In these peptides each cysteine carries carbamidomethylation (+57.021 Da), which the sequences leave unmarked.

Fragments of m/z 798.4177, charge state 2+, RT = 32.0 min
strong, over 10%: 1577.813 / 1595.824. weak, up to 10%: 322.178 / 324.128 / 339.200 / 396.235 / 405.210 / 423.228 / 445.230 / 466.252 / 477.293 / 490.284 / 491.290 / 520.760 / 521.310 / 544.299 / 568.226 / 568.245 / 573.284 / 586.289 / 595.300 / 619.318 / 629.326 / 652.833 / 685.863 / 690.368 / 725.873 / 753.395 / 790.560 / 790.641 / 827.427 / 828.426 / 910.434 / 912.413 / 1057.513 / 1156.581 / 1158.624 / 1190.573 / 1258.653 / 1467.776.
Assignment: QPITVTEHAETLEK (0.99)
PTMs: none | Calculated mass: 1594.8203 Da | Mass error: +0.4 ppm | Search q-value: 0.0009 | Measured neutral mass: 1594.821 Da | Stretches of unproven order: T6-E7, T11-K14
Identified fragments:
b3-NH3	322.178
b3	339.200
y7-H2O 2+	405.210
b4-NH3	423.228
b8-NH3 2+	445.230
y4	490.284
b5-H2O	521.310
b11-H2O 2+	595.300
y5	619.318
y11 2+	629.326
y12 2+	685.863
y6	690.368
y13-NH3 2+	725.873
y7	827.427
y9	1057.513
y10	1156.581
b11-NH3	1190.573
y13	1467.776
parent	1595.824

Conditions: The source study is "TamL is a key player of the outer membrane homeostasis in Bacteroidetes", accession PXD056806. This sample is of Flavobacterium johnsoniae origin. Sample conditions: medium: CYE medium. The sample was digested using trypsin. Acquisition instrument: timsTOF Pro.